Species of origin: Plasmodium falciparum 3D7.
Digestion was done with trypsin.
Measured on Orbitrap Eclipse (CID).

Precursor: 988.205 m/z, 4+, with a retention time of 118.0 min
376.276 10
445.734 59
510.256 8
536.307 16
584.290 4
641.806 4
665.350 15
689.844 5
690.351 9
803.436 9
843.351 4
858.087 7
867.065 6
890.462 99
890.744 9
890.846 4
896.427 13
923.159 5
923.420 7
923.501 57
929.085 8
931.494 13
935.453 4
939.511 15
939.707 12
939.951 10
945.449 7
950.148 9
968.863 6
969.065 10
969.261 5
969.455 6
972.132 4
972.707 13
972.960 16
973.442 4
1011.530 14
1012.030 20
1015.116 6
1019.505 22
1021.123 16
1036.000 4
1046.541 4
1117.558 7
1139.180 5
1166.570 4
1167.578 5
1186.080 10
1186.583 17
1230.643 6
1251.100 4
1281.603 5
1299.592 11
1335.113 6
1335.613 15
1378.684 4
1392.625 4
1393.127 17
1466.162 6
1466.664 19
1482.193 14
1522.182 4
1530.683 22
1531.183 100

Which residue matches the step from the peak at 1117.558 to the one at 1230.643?
gap=113.085; residue=leucine or isoleucine (L/I); residue mass=113.084

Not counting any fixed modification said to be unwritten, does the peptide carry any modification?
Yes, the peptide is modified: a TMT 6/10/11-plex tag on the N-terminus, oxidation on M10, a TMT 6/10/11-plex tag on K14, phosphorylation on S15, phosphorylation on S16, carbamidomethylation on C26 and a TMT 6/10/11-plex tag on K27.

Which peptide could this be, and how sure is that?
[TMT6plex]-ETTEIQGEIM[Oxidation]GETK[TMT6plex]S[Phospho]S[Phospho]IEADFEPQEC[Carbamidomethyl]K[TMT6plex]
Chance of being right: 85%
Other possibilities: [TMT6plex]-ETTEIQGEIM[Oxidation]GET[Phospho]K[TMT6plex]S[Phospho]SIEADFEPQEC[Carbamidomethyl]K[TMT6plex], probability 10%; [TMT6plex]-ETTEIQGEIM[Oxidation]GET[Phospho]K[TMT6plex]SS[Phospho]IEADFEPQEC[Carbamidomethyl]K[TMT6plex], probability 5%

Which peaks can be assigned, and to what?
376.276 is y1+, 445.734 is y5++, 510.256 is y6++, 536.307 is y2+, 665.350 is y3+, 690.351 is b4+, 803.436 is b5+, 890.462 is y5+, 931.494 is b6+, 1011.530 is b14++, 1012.030 is b14++ isotope, 1019.505 is y6+, 1117.558 is b8+, 1166.570 is y7+, 1167.578 is y7+ isotope, 1186.080 is b17-H3PO4++, 1186.583 is b17-H3PO4++ isotope, 1230.643 is b9+, 1281.603 is y8+, 1299.592 is b18++, 1335.113 is b19++, 1335.613 is y9-NH3+, 1392.625 is b20++, 1466.162 is b21++, 1466.664 is b21++ isotope, 1530.683 is b22++

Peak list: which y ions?
y1, y2, y3, y5, y6, y7 and y8.